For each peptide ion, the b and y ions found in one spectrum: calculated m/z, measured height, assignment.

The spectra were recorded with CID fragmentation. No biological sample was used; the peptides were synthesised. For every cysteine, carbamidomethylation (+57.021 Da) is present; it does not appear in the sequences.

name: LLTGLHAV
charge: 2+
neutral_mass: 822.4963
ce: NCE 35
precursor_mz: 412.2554
peak_list:
  - [118.086, 1, "y1"]
  - [189.123, 4, "y2"]
  - [227.175, 39, "b2"]
  - [299.171, 5, "y6++"]
  - [326.182, 2, "y3"]
  - [328.223, 9, "b3"]
  - [353.716, 20, "b7++"]
  - [439.266, 1, "y4"]
  - [496.288, 9, "y5"]
  - [597.336, 100, "y6"]
  - [635.388, 10, "b6"]
  - [706.425, 45, "b7"]
  - [710.420, 3, "y7"]

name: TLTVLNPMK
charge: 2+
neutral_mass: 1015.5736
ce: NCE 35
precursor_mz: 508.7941
peak_list:
  - [215.139, 25, "b2"]
  - [316.187, 5, "b3"]
  - [375.206, 5, "y3"]
  - [401.728, 8, "y7++"]
  - [415.255, 5, "b4"]
  - [489.249, 15, "y4"]
  - [528.339, 8, "b5"]
  - [602.333, 18, "y5"]
  - [642.382, 2, "b6"]
  - [701.401, 12, "y6"]
  - [739.435, 8, "b7"]
  - [802.449, 100, "y7"]
  - [870.475, 2, "b8"]

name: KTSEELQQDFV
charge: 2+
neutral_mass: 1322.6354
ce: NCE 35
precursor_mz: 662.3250
peak_list:
  - [265.155, 8, "y2"]
  - [317.182, 2, "b3"]
  - [380.182, 3, "y3"]
  - [446.225, 6, "b4"]
  - [472.738, 2, "b8++"]
  - [508.240, 13, "y4"]
  - [530.251, 13, "b9++"]
  - [575.267, 12, "b5"]
  - [603.786, 100, "b10++"]
  - [636.299, 18, "y5"]
  - [688.351, 28, "b6"]
  - [749.383, 7, "y6"]
  - [816.410, 32, "b7"]
  - [878.425, 4, "y7"]
  - [944.468, 18, "b8"]
  - [1007.468, 1, "y8"]
  - [1059.495, 26, "b9"]
  - [1094.500, 2, "y9"]
  - [1206.564, 4, "b10"]

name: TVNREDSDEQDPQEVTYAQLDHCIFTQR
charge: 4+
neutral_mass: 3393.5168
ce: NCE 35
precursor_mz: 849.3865
peak_list:
  - [471.267, 1, "b4"]
  - [481.237, 1, "y7++"]
  - [523.723, 2, "b9++"]
  - [587.752, 7, "b10++"]
  - [600.310, 1, "b5"]
  - [627.637, 2, "y15+++"]
  - [645.266, 21, "b11++"]
  - [670.323, 2, "y16+++"]
  - [693.792, 2, "b12++"]
  - [694.841, 3, "y11++"]
  - [702.674, 100, "y17+++"]
  - [715.337, 4, "b6"]
  - [741.016, 15, "y18+++"]
  - [757.821, 2, "b13++"]
  - [776.372, 5, "y12++"]
  - [783.702, 5, "y19+++"]
  - [802.369, 3, "b7"]
  - [822.343, 11, "b14++"]
  - [826.896, 20, "y13++"]
  - [876.430, 15, "y14++"]
  - [894.070, 1, "y22+++"]
  - [917.396, 4, "b8"]
  - [922.401, 1, "b16++"]
  - [932.412, 2, "y23+++"]
  - [940.952, 13, "y15++"]
  - [975.426, 1, "y24+++"]
  - [1004.981, 5, "y16++"]
  - [1046.438, 5, "b9"]
  - [1053.507, 67, "y17++"]
  - [1065.474, 15, "y26+++"]
  - [1103.480, 2, "b19++"]
  - [1111.021, 28, "y18++"]
  - [1174.497, 9, "b10"]
  - [1175.050, 10, "y19++"]
  - [1289.524, 18, "b11"]

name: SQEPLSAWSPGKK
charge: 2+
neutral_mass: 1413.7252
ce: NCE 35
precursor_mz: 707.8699
peak_list:
  - [216.098, 9, "b2"]
  - [275.208, 1, "y2"]
  - [332.229, 1, "y3"]
  - [345.140, 17, "b3"]
  - [429.282, 25, "y4"]
  - [430.735, 5, "y8++"]
  - [487.277, 1, "y9++"]
  - [516.314, 20, "y5"]
  - [535.803, 23, "y10++"]
  - [555.277, 5, "b5"]
  - [600.325, 15, "y11++"]
  - [642.309, 6, "b6"]
  - [664.354, 2, "y12++"]
  - [702.393, 2, "y6"]
  - [773.430, 16, "y7"]
  - [860.462, 22, "y8"]
  - [899.426, 8, "b8"]
  - [973.547, 5, "y9"]
  - [986.458, 9, "b9"]
  - [1070.599, 100, "y10"]
  - [1199.642, 17, "y11"]
  - [1268.627, 3, "b12"]

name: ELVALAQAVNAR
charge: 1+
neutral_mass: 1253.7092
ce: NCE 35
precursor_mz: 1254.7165
peak_list:
  - [360.199, 1, "y3"]
  - [413.239, 5, "b4"]
  - [459.267, 6, "y4"]
  - [526.324, 6, "b5"]
  - [530.305, 10, "y5"]
  - [597.361, 13, "b6"]
  - [658.363, 5, "y6"]
  - [725.419, 10, "b7"]
  - [729.400, 12, "y7"]
  - [796.456, 29, "b8"]
  - [842.484, 10, "y8"]
  - [895.525, 9, "b9"]
  - [913.521, 13, "y9"]
  - [1009.568, 2, "b10"]
  - [1012.590, 12, "y10"]
  - [1080.605, 20, "b11"]
  - [1125.674, 100, "y11"]

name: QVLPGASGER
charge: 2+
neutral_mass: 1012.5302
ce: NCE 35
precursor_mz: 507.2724
peak_list:
  - [228.134, 8, "b2"]
  - [337.167, 100, "y7++"]
  - [341.218, 19, "b3"]
  - [361.183, 3, "y3"]
  - [393.709, 14, "y8++"]
  - [448.215, 11, "y4"]
  - [576.274, 6, "y6"]
  - [673.326, 69, "y7"]
  - [786.410, 19, "y8"]